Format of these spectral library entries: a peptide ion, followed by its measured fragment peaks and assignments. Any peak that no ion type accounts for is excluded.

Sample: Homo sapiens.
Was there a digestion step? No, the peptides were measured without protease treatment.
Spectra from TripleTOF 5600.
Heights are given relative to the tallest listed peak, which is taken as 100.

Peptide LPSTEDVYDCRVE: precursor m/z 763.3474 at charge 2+
130.048 = 9% <y1-H2O>
183.147 = 29% <a2>
211.140 = 14% <b2>
506.239 = 100% <y4>
530.206 = 19% <int(PSTED)>
621.274 = 28% <y5>
706.794 = 16% <y12^2>
754.327 = 8% <precursor-H2O^2>
784.321 = 33% <y6>
883.394 = 29% <y7>
998.419 = 54% <y8>
1127.469 = 22% <y9>
1228.507 = 20% <y10>
1297.542 = 20% <y11-H2O>
1315.553 = 17% <y11>
1394.578 = 11% <y12-H2O>
1412.616 = 10% <y12>
Probability: 99%